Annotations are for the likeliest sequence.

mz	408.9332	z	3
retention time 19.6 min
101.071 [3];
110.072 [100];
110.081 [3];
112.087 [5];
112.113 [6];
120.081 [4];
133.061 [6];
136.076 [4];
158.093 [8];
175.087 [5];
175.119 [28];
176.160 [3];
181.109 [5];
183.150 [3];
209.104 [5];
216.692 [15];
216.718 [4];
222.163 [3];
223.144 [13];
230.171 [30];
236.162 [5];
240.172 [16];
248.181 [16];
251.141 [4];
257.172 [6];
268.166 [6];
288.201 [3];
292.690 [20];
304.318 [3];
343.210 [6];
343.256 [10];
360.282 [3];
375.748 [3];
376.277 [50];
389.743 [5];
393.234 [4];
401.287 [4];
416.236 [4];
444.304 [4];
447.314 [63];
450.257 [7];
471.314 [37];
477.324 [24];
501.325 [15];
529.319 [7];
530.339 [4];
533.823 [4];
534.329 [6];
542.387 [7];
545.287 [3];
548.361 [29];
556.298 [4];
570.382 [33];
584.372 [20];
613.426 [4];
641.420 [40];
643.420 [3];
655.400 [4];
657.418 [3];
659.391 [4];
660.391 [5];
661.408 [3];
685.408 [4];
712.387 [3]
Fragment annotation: 101.07: imm Q; 110.07: imm H; 181.11: int AH-CO; 209.10: int AH; 230.17: cleaved tag; 292.69: y(3)^2+; 343.26: b(1); 376.28: y(1); 389.74: b(5)^2+; 447.31: y(2); 471.31: b(2); 542.39: a(3); 570.38: b(3); 584.37: y(3); 613.43: a(4); 641.42: b(4)
Candidate sequences: {"(+229.16)-LQVAHAK(+229.16)": 0.99}
Mass error: +1.8 ppm
Explained intensity: 57%
From protein: TBC1 domain family member 4 (Tbc1d4, D3ZGN0)
Protein's organism: Rattus norvegicus
Observed mass: 1223.778 Da
Residues the ladder does not order: none

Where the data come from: The biological source of the sample is Rattus norvegicus. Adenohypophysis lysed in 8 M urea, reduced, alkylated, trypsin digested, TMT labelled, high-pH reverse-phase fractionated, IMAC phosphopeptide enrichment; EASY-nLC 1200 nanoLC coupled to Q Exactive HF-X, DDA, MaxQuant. The peptides result from digestion with trypsin. Acquired with HCD fragmentation.